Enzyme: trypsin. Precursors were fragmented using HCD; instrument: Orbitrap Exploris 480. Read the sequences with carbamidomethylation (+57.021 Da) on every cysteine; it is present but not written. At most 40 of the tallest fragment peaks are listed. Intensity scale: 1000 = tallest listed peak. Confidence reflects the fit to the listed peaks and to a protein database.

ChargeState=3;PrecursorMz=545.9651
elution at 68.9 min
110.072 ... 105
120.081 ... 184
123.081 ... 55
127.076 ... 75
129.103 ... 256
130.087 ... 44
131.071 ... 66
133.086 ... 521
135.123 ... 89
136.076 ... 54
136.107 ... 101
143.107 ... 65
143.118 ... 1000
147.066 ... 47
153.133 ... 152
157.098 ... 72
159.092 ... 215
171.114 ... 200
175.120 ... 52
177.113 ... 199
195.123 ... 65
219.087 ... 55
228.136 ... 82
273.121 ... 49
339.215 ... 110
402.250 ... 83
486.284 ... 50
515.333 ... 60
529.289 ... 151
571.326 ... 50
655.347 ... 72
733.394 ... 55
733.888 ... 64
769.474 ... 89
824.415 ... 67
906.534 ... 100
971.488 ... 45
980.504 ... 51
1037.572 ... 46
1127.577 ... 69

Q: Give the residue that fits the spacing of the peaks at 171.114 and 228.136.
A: Gap 57.022: glycine (G), residue mass 57.021.

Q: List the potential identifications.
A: GIGVSGQMHGILFWK[Label:13C(6)] (prob. 99%)

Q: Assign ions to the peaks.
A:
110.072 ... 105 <imm(H)>
120.081 ... 184 <imm(F)>
123.081 ... 55 <n/a>
127.076 ... 75 <n/a>
129.103 ... 256 <internal GV-CO>
130.087 ... 44 <n/a>
131.071 ... 66 <n/a>
133.086 ... 521 <n/a>
135.123 ... 89 <y1-H2O>
136.076 ... 54 <n/a>
136.107 ... 101 <y1-NH3>
143.107 ... 65 <n/a>
143.118 ... 1000 <a2>
147.066 ... 47 <n/a>
153.133 ... 152 <y1>
157.098 ... 72 <internal GV>
159.092 ... 215 <imm(W)>
171.114 ... 200 <b2>
175.120 ... 52 <n/a>
177.113 ... 199 <n/a>
195.123 ... 65 <n/a>
219.087 ... 55 <n/a>
228.136 ... 82 <b3>
273.121 ... 49 <internal SGQ>
339.215 ... 110 <y2>
402.250 ... 83 <n/a>
486.284 ... 50 <y3>
515.333 ... 60 <n/a>
529.289 ... 151 <n/a>
571.326 ... 50 <n/a>
655.347 ... 72 <y11²⁺>
733.394 ... 55 <y13²⁺>
733.888 ... 64 <n/a>
769.474 ... 89 <y6>
824.415 ... 67 <n/a>
906.534 ... 100 <y7>
971.488 ... 45 <n/a>
980.504 ... 51 <n/a>
1037.572 ... 46 <y8>
1127.577 ... 69 <n/a>

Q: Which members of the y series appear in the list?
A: y1, y2, y3, y6, y7, y8, y11 and y13.

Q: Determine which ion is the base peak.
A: m/z 143.118: a2, the first 2 residues (GI), charge 1+, minus CO.

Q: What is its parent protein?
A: Sedoheptulokinase (Shpk, Q9D5J6), residues 84 to 98.

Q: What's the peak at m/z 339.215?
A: m/z 339.215 corresponds to y2, i.e. the last 2 residues (WK), charge 1+.